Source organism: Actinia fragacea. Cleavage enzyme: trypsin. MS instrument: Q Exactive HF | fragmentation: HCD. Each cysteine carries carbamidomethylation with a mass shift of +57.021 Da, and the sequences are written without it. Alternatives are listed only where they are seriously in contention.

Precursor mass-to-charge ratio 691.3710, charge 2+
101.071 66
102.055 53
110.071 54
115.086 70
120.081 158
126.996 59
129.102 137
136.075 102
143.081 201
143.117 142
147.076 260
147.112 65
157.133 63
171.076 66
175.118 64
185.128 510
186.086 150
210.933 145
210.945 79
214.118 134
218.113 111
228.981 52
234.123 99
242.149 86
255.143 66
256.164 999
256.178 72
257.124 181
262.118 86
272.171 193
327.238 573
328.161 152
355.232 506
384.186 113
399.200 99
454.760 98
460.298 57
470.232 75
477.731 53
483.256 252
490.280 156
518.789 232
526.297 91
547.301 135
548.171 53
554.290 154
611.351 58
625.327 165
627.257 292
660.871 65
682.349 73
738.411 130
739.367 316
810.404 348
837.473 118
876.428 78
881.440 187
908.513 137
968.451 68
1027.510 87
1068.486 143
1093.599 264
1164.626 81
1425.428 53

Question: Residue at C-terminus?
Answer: Glycine, i.e. G.

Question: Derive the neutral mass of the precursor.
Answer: That works out to 1380.727 Da: (m/z − 1.00728) × 2.

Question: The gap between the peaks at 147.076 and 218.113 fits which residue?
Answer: The spacing comes out at 71.037. That corresponds to alanine (A), residue mass 71.037.

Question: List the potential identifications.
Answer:
* LAAVPTGGAVAAGGAAAG	very high, 99%

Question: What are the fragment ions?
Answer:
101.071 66 ?
102.055 53 ?
110.071 54 ?
115.086 70 ?
120.081 158 ?
126.996 59 ?
129.102 137 ?
136.075 102 ?
143.081 201 ?
143.117 142 ?
147.076 260 y2+
147.112 65 ?
157.133 63 a2+
171.076 66 ?
175.118 64 ?
185.128 510 b2+
186.086 150 internal GGA
210.933 145 ?
210.945 79 ?
214.118 134 internal AAA
218.113 111 y3+
228.981 52 ?
234.123 99 ?
242.149 86 internal AAV
255.143 66 ?
256.164 999 b3+
256.178 72 ?
257.124 181 internal AAGG
262.118 86 ?
272.171 193 ?
327.238 573 a4+
328.161 152 ?
355.232 506 b4+
384.186 113 internal PTGGA
399.200 99 ?
454.760 98 ?
460.298 57 ?
470.232 75 ?
477.731 53 ?
483.256 252 internal PTGGAV
490.280 156 ?
518.789 232 ?
526.297 91 ?
547.301 135 ?
548.171 53 ?
554.290 154 ?
611.351 58 ?
625.327 165 ?
627.257 292 ?
660.871 65 ?
682.349 73 ?
738.411 130 b9+
739.367 316 ?
810.404 348 ?
837.473 118 b10+
876.428 78 ?
881.440 187 ?
908.513 137 b11+
968.451 68 ?
1027.510 87 y14+
1068.486 143 ?
1093.599 264 b14+
1164.626 81 b15+
1425.428 53 ?

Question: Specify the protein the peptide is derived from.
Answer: Large ribosomal subunit protein P2 (LOC116290375, A0A6P8HDX6, Actinia tenebrosa), residues 62 to 79.

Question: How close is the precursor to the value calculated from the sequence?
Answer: The mass error is -6.3 ppm, as the calculated m/z is 691.3753.